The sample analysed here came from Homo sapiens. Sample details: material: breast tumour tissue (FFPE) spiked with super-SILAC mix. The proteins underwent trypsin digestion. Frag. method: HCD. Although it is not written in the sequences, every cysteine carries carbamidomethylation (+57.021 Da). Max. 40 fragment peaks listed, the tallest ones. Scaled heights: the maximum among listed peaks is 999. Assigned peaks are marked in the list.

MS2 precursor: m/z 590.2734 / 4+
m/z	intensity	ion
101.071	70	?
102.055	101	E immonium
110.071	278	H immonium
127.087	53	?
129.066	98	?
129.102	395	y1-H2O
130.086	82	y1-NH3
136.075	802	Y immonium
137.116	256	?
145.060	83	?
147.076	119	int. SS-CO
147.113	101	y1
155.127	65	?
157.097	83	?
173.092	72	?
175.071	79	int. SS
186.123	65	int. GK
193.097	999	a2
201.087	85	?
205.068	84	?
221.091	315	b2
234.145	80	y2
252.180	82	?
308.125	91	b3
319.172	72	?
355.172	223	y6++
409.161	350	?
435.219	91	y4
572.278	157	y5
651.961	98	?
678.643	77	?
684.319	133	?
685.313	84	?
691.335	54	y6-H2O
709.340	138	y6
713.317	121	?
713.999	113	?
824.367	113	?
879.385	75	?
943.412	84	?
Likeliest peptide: GYSPTHREEEYGKNHHNSSK selected as M+1, 50%; GYSPTHREEEYGKN[Deamidated]HHNSSK, 40%
Taxon: Homo sapiens | Measured neutral mass: 2357.064 Da (M+1 peak)